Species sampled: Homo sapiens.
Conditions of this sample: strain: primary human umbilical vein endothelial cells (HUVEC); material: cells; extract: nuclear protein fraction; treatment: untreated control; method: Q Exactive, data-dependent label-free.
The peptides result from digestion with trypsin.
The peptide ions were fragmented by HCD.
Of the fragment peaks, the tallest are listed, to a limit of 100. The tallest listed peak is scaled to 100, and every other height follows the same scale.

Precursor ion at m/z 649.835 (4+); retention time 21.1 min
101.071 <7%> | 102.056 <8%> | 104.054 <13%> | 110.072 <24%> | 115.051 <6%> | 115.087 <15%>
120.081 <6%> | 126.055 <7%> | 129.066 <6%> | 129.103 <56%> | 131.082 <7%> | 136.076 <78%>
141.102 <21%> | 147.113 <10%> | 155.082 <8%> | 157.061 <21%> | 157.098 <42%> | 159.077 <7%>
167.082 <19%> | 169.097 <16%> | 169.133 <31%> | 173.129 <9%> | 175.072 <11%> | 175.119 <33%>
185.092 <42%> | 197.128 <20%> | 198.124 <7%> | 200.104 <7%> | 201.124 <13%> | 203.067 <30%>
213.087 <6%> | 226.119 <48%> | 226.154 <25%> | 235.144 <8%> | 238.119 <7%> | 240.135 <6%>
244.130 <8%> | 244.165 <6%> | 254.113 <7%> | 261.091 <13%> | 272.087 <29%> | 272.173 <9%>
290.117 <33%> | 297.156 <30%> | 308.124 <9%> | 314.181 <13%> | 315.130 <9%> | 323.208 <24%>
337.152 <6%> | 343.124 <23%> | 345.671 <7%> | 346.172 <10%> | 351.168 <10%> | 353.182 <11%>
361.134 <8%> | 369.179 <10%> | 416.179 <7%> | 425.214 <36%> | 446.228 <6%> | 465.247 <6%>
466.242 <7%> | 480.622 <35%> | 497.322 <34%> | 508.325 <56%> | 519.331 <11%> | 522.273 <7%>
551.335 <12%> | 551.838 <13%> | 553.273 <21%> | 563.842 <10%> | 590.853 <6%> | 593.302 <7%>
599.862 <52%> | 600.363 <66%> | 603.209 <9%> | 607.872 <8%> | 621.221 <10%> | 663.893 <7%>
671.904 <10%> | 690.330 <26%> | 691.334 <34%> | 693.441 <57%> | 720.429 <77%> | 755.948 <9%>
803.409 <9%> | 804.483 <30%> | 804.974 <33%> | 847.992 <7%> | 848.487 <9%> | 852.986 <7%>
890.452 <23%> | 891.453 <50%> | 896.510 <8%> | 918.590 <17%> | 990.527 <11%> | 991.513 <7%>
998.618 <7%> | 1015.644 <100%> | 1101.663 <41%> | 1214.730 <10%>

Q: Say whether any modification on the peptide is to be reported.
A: No reportable modification.

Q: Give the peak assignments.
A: [(175.119, "y1 +R"), (272.173, "y2 +P"), (497.322, "y4 +PK"), (693.441, "y6 +PV"), (918.590, "y8 +PK"), (1015.644, "y9 +P"), (508.325, "y9++"), (1214.730, "y11 +AQ"), (607.872, "y11++"), (671.904, "y12++ +Q"), (720.429, "y13++ +P"), (480.622, "y13+++"), (755.948, "y14++ +A"), (847.992, "y16++ +SP"), (896.510, "y17++ +P"), (203.067, "b2 +SD"), (361.134, "b4 +SA"), (621.221, "b6 +ME"), (998.618, "y9-NH3"), (563.842, "y10-NH3++"), (272.087, "b3-H2O"), (343.124, "b4-H2O"), (603.209, "b6-H2O"), (175.072, "a2"), (290.117, "int SAM"), (297.156, "int APQ"), (323.208, "int PPK"), (353.182, "int PSPA"), (369.179, "int PSPS"), (425.214, "int PQAQ"), (465.247, "int PAPQA"), (519.331, "int PPKPV"), (593.302, "int PAPQAQ"), (101.071, "imm Q"), (102.056, "imm E"), (104.054, "imm M"), (848.487, "y16++ iso1")]

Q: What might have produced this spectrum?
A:
1. SDSAMEPSPSPAPQAQPPKPVPKPR (confident, 99%)

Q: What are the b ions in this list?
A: b2, b4 and b6.

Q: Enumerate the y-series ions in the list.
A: y1, y2, y4, y6, y8, y9, y11, y12, y13, y14, y16 and y17.